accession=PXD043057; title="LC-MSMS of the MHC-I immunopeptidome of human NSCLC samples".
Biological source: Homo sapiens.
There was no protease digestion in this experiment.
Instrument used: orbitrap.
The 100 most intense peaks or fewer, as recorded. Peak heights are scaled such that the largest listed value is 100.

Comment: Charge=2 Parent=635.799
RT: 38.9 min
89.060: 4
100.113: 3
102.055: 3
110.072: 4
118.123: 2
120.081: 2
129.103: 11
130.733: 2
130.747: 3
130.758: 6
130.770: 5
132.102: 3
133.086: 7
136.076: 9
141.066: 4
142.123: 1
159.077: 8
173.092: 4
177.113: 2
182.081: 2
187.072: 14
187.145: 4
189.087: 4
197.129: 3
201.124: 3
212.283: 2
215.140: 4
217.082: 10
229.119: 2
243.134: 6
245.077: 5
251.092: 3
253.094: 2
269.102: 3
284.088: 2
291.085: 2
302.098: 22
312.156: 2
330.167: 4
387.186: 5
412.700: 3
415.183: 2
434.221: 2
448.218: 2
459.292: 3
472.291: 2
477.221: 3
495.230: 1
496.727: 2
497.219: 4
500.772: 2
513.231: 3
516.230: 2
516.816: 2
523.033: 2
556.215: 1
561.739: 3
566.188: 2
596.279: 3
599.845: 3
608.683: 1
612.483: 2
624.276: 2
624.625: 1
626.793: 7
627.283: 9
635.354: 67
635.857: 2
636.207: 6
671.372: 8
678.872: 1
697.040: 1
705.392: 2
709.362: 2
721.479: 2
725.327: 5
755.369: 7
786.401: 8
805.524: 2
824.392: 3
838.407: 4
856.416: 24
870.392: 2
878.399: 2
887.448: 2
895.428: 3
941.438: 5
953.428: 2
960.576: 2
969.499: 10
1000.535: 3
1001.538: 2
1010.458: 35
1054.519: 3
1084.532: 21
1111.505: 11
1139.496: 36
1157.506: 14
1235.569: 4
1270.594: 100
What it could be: {"GEDLTKNHDEL": "99%"}
Modifications: none; Molecular formula: C52H83N15O22; Cleavages seen: 8 of 10; From protein: Reticulocalbin-1 (RCN1, Q15293); Taxon: Homo sapiens; Observed mass: 1269.583 Da; Stretches of unproven order: G1-E2, K6-N7
Matched peaks: 132.102 [y1+] | 513.231 [y4+] | 755.369 [y6+] | 856.416 [y7+] | 969.499 [y8+] | 1084.532 [y9+] | 187.072 [b2+] | 302.098 [b3+] | 415.183 [b4+] | 516.230 [b5+] | 895.428 [b8+] | 448.218 [b8++] | 1010.458 [b9+] | 1139.496 [b10+] | 243.134 [y2-H2O+] | 838.407 [y7-H2O+] | 284.088 [b3-H2O+] | 878.399 [b8-NH3+] | 496.727 [b9-H2O++] | 497.219 [b9-NH3++] | 561.739 [b10-NH3++] | 159.077 [a2+] | 387.186 [a4+] | 1111.505 [a10+] | 626.793 [precursor-H2O++] | 1270.594 [precursor+] | 187.145 [internal-LT-CO] | 197.129 [internal-LT-H2O] | 201.124 [internal-DL-CO] | 215.140 [internal-LT] | 217.082 [internal-ED-CO] | 229.119 [internal-DL] | 245.077 [internal-ED] | 253.094 [internal-HD] | 312.156 [internal-DLT-H2O] | 330.167 [internal-DLT] | 495.230 [internal-KNHD] | 102.055 [immonium E] | 110.072 [immonium H]